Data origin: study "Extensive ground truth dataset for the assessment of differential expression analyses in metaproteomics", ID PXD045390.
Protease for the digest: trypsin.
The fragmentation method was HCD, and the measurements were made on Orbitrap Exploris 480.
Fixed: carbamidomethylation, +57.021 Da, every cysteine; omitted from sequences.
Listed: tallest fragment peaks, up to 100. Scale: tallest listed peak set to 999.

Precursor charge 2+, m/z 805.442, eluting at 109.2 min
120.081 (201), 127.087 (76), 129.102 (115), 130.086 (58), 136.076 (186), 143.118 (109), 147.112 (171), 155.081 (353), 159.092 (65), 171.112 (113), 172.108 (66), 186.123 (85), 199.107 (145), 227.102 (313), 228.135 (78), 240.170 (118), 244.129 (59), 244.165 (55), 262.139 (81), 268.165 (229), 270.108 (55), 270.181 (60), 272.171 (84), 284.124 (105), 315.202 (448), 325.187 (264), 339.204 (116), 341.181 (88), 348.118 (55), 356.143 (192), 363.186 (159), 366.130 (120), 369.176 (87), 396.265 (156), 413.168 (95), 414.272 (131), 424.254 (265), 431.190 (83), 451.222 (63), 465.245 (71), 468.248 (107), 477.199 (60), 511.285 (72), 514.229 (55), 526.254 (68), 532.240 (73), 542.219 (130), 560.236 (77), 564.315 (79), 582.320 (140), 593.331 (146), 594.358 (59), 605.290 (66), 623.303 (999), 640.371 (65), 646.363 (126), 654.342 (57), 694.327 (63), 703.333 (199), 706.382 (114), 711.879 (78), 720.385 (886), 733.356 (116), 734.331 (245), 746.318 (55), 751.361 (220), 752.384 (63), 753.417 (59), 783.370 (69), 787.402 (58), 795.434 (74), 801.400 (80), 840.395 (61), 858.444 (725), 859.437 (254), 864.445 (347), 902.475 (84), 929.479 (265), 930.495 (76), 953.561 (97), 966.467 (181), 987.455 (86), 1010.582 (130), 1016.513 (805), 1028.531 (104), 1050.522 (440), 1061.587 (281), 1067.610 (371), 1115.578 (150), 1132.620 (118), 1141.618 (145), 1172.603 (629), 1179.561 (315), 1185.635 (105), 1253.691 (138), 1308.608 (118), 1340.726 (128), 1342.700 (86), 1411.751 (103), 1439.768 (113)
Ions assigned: y2 +PR = 272.171; y5 +FNL = 646.363; y7 +PD = 858.444; y8 +A = 929.479; y8++ = 465.245; y9 +S = 1016.513; y10 +V = 1115.578; y11 +G = 1172.603; y13 +GI = 1342.700; y14 +P = 1439.768; y14++ = 720.385; b2 +AV = 171.112; b3 +P = 268.165; b4 +G = 325.187; b7 +IGV = 594.358; y14-NH3++ = 711.879; a2 = 143.118; a3 = 240.170; GIG internal = 228.135; GVS internal = 244.129; IGV internal = 270.181; APD internal = 284.124; PGIGV internal = 424.254; PGIGVS internal = 511.285; immonium F = 120.081
Rank 1: AVPGIGVSAPDFNLPR (prob. 0.99)
Modifications: none
Calculated mass: 1608.8624 Da
Bonds covered: 10 of 15
Observed mass: 1608.869 Da
Looks chimeric with: FGPEEWLQPYTDK [z=2] - y1 = 147.112; y2 = 262.139; y3 = 363.186; b4 = 431.190; b5 = 560.236; y5 = 623.303; b6 = 746.318; y6 = 751.361; y7 = 864.445; b8 = 987.455; y8 = 1050.522; y9 = 1179.561; y10 = 1308.608